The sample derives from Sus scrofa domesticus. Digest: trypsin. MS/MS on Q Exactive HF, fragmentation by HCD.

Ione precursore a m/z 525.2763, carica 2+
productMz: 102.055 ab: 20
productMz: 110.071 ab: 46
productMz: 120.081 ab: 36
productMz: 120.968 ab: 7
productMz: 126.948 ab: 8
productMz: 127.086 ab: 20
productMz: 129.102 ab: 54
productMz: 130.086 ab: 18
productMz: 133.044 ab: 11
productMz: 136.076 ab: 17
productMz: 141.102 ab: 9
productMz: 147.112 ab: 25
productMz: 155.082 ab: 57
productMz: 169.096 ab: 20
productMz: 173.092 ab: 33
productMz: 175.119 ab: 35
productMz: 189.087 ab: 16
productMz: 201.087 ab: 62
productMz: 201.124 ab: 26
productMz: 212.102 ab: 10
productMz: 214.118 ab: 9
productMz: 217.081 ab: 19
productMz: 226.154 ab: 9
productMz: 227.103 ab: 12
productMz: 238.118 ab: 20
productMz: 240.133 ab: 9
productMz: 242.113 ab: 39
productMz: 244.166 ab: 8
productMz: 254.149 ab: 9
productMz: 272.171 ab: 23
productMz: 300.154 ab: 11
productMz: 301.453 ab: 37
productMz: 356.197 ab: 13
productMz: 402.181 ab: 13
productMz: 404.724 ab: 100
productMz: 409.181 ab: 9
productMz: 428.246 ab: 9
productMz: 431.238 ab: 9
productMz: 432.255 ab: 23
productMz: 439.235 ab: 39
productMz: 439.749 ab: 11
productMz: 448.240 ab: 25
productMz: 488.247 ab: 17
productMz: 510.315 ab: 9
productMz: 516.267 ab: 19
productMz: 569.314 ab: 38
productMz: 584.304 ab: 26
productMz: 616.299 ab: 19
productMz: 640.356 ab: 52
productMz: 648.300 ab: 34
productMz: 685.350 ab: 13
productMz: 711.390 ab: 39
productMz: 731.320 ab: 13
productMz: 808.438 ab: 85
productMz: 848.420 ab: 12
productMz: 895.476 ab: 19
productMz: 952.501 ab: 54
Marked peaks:
mz,ion
110.071,H immonium
127.086,a2
141.102,internal PA-CO
155.082,b2
169.096,internal PA
175.119,y1
214.118,a3
240.133,internal PAA
242.113,b3
356.197,y7^2
404.724,y8^2
432.255,y4
439.235,y9-H2O^2
448.240,y9^2
516.267,precursor-H2O^2
569.314,y5
640.356,y6
711.390,y7
808.438,y8
895.476,y9
952.501,y10
Suggested sequence: PGSPAAHSGLR - high, 99%
Modified residues: none | Formula: C44H72N16O14 | Monoisotopic mass: 1048.5414 Da | Precursor error: -3.2 ppm | Explained intensity: 52% | Bond coverage: 8 of 10 | Observed mass: 1048.538 Da | Termini: one end was not made by the enzyme